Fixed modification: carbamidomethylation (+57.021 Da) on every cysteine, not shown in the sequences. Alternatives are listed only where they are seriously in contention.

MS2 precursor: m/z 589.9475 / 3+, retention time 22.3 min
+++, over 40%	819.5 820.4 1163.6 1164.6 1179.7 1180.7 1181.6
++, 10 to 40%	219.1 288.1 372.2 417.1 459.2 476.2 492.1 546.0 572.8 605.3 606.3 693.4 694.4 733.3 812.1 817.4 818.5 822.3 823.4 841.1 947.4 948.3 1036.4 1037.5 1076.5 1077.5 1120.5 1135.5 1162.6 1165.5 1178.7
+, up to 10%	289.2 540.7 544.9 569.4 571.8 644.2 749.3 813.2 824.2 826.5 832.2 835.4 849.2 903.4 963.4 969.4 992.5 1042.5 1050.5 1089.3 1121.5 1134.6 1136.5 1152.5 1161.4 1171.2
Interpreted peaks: 492.1: y4, 749.3: y6 +KE, 963.4: y8 +DV, 476.2: z4, 605.3: z5 +E, 733.3: z6 +K, 947.4: z8 +DV, 1076.5: z9 +E, 1163.6: z10 +S, 812.1: z14^2, 372.2: c3 +EKP, 459.2: c4 +S, 606.3: c5 +F, 693.4: c6 +S, 822.3: c7 +E, 1036.4: c9 +DV, 1164.6: c10 +K
Suggested sequence: EKPSFSEDVKEEESK (prob. 99%)
PTMs: none
Matched intensity: 33%
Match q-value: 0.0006
From protein: ISWI one complex protein 4 (IOC4, Q04213)

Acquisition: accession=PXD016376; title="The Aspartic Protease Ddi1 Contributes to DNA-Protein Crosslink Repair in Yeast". The sample was sourced from Saccharomyces cerevisiae. The sample: material: chromatin fraction. The proteins were cleaved with trypsin. Recorded with EThcD fragmentation (instrument: Orbitrap Fusion). Fragment tolerance: 0.5 m/z.